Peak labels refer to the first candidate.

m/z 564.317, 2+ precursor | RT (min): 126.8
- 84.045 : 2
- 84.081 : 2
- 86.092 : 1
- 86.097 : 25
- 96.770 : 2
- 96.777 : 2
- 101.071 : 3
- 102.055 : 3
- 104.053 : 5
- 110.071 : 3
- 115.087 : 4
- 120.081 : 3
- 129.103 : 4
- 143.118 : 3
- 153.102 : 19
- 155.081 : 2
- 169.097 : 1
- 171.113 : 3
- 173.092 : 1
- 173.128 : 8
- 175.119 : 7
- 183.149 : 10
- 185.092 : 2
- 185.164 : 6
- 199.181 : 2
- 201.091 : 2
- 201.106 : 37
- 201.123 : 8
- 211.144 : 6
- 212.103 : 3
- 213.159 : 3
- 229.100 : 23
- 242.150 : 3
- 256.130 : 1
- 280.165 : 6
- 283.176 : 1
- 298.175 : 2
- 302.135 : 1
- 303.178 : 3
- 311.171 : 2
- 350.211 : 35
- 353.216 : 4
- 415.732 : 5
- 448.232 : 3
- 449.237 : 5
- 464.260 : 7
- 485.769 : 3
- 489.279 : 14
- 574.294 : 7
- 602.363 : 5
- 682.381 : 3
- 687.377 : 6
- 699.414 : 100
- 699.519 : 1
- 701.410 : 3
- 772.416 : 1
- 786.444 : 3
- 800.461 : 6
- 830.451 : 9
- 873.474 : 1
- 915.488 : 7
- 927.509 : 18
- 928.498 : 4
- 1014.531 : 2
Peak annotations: 84.045 [Imm-Q-NH3], 86.097 [Imm-L/I], 101.071 [Imm-Q], 104.053 [Imm-M], 173.128 [a2], 175.119 [y1], 183.149 [int(PI-CO)], 185.092 [int(SP)], 201.106 [int(PM-CO)], 201.123 [b2], 211.144 [int(PI)], 229.100 [int(PM)], 280.165 [b3-H2O], 298.175 [b3], 303.178 [y2], 350.211 [y6^2], 415.732 [y7^2], 464.260 [y8^2], 489.279 [y4], 602.363 [y5], 682.381 [y6-NH3], 699.414 [y6], 830.451 [y7], 927.509 [y8], 1014.531 [y9]
ID: LSPMPISVQR (99%)
PTMs: none; Elemental formula: C49H86N14O14S; Calculated monoisotopic mass: 1126.6169 Da; Share of listed intensity explained: 73%; Cleavages seen: 8 of 9; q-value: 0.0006; Observed mass: 1126.619 Da; Residues whose order the peaks leave open: S7-V8

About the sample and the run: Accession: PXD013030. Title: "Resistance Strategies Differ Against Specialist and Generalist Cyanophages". Sample conditions: organism: Synechococcus; treatment: cyanophage infection. Proteolytic enzyme: trypsin. Acquired on Q Exactive with HCD.